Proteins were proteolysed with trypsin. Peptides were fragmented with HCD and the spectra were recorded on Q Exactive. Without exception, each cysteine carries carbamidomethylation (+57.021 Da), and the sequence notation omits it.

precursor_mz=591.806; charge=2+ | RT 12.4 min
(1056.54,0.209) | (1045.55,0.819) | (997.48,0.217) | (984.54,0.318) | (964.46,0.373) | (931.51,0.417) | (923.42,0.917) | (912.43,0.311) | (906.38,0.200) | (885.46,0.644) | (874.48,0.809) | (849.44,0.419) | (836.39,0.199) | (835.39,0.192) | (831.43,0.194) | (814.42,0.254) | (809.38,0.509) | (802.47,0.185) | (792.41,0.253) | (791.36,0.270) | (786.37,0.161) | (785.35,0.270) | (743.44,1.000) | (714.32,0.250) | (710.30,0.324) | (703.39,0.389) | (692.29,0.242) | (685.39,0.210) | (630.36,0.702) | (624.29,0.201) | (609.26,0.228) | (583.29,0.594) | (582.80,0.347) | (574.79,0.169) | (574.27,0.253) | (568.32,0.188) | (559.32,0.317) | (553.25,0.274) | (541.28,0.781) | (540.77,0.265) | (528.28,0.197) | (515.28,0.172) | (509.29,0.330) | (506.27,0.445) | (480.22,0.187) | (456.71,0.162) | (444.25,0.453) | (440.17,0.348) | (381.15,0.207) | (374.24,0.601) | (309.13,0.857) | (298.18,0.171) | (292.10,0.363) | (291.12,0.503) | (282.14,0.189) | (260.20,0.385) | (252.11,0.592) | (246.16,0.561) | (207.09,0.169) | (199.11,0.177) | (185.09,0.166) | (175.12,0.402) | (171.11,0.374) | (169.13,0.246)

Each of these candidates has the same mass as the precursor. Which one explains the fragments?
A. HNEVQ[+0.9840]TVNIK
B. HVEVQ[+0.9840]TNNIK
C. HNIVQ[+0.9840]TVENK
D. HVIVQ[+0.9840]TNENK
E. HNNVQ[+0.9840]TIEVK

Answer: A, HNEVQ[+0.9840]TVNIK.

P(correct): 0.99
Identified fragments: [(260.20, "y2"), (374.24, "y3"), (703.39, "y6"), (802.47, "y7"), (931.51, "y8"), (1045.55, "y9"), (252.11, "b2"), (381.15, "b3"), (480.22, "b4"), (609.26, "b5"), (710.30, "b6"), (809.38, "b7"), (923.42, "b8"), (685.39, "y6-H2O"), (692.29, "b6-H2O"), (791.36, "b7-H2O"), (906.38, "b8-NH3"), (582.80, "precursor-H2O++"), (583.29, "precursor-NH3++")]